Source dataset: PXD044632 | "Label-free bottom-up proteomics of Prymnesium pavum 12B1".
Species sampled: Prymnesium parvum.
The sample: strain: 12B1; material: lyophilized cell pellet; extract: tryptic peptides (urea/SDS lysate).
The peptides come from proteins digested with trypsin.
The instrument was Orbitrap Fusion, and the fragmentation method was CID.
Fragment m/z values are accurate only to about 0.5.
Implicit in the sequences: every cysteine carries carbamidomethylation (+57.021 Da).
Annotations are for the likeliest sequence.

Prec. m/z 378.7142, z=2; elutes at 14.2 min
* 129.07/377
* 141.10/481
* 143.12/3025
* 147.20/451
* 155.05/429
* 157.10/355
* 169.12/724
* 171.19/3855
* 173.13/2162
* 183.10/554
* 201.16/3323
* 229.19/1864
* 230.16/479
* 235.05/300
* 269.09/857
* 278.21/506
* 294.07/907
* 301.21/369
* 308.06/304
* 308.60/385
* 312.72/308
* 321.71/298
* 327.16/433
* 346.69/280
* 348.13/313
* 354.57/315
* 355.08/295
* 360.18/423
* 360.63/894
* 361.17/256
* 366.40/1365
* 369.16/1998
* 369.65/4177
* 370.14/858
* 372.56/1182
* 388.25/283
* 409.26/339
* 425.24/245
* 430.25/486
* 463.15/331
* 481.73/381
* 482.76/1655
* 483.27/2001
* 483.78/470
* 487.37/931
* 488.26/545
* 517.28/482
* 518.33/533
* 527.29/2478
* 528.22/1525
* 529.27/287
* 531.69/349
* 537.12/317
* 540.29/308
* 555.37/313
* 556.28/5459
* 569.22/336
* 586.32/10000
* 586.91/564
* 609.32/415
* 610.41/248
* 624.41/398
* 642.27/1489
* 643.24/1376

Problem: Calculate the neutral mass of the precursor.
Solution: 755.414 Da, i.e. (m/z − 1.00728) × 2.

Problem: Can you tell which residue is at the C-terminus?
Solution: That is lysine (K).

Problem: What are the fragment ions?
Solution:
- y6, 586.32
- precursor-H2O++, 369.65
- b2, 171.19
- a2, 143.12
- y4, 430.25
- y1, 147.20
- b4, 327.16
- y1-H2O, 129.07
- y3, 301.21

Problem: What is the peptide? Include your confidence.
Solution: AVGVEPGK - 95%

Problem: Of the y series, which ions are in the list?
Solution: y1, y3, y4 and y6.